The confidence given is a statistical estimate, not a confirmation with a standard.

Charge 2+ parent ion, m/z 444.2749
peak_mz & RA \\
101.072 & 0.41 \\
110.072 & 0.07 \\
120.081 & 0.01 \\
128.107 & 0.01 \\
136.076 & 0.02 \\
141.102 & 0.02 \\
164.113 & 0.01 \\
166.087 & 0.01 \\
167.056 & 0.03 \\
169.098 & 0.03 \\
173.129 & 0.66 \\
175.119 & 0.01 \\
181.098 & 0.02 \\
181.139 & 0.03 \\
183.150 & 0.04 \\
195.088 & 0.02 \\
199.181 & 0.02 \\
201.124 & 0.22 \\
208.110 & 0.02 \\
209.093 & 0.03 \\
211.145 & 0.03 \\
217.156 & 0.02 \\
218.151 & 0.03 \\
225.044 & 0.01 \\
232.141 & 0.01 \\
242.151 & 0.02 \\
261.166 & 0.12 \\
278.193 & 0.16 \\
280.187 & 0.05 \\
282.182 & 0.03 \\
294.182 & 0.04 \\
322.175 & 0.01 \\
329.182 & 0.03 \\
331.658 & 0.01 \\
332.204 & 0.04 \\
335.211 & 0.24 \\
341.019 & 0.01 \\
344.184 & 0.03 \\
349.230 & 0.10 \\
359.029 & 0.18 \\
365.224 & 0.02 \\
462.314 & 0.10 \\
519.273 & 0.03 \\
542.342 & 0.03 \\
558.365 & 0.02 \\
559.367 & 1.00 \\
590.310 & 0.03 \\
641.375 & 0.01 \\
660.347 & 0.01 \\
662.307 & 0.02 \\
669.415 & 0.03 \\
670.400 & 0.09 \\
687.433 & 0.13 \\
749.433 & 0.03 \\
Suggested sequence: SLQPLAPR[+6.0201]
Match probability: 99%
Molecular formula: C33[13C]6H68N12O11
Error: +2.3 ppm
Share of listed intensity explained: 72%
Bonds covered: 6 of 7
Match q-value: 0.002
Species: Homo sapiens
Residues whose order the peaks leave open: S1-L2
Assigned peaks:
101.072 → Imm-Q
141.102 → AP-CO internal
164.113 → y1-NH3
169.098 → AP internal
173.129 → a2
181.139 → y1
183.150 → PL-CO internal
201.124 → b2
211.145 → PL internal
242.151 → LQ internal
261.166 → y2-NH3
278.193 → y2
280.187 → y5^2
282.182 → PLA internal
329.182 → b3
332.204 → y3-NH3
349.230 → y3
462.314 → y4
542.342 → y5-NH3
559.367 → y5
670.400 → y6-NH3

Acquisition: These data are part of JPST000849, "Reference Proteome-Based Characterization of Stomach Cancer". The sample was obtained from Homo sapiens. Protein cleavage by trypsin. Instrument: Q Exactive (fragmentation by HCD).